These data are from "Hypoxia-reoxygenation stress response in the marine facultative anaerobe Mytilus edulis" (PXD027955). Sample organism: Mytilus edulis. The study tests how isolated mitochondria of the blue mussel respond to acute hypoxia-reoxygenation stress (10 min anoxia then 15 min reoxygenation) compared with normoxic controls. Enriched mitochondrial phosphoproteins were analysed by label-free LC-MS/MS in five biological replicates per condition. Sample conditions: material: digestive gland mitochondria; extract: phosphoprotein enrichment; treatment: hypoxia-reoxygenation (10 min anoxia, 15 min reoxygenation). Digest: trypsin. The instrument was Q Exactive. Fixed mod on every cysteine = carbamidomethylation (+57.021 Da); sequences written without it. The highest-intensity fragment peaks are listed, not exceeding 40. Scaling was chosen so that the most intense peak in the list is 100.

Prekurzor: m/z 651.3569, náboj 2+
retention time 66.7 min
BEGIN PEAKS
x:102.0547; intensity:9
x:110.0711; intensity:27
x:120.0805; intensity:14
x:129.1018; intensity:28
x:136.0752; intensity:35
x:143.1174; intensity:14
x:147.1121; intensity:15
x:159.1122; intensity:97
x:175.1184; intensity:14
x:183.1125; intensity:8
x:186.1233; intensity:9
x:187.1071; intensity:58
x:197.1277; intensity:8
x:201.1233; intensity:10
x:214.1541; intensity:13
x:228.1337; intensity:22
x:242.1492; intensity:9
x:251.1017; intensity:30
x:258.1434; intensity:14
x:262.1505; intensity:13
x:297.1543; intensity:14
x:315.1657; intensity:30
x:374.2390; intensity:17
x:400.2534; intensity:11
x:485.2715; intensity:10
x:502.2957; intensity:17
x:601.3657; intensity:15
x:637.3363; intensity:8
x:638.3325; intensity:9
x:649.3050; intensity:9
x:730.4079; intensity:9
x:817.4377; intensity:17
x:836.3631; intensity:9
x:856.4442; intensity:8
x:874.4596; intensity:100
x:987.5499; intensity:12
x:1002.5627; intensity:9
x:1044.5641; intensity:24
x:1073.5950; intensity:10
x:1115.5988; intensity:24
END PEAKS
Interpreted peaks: 147.1121 [y1 +K], 374.2390 [y3 +NL], 502.2957 [y4 +Q], 601.3657 [y5 +V], 730.4079 [y6 +E], 817.4377 [y7 +S], 874.4596 [y8 +G], 987.5499 [y9 +I], 1044.5641 [y10 +G], 1115.5988 [y11 +A], 187.1071 [b2 +SV], 258.1434 [b3 +A], 315.1657 [b4 +G], 485.2715 [b6 +IG], 129.1018 [y1-H2O], 856.4442 [y8-H2O], 297.1543 [b4-H2O], 159.1122 [a2], 228.1337 [VQ internal], 242.1492 [AGI internal], 102.0547 [immonium E]
Assignment: SVAGIGSEVQNLK
How sure: secure
Also possible: none found
Modifications: none
Formula: C55H96N16O20
Intensity explained: 68%
Cleavages seen: 10 of 12
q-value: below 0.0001
Neutral mass: 1300.699 Da
Residues whose order the peaks leave open: S1-V2, N11-L12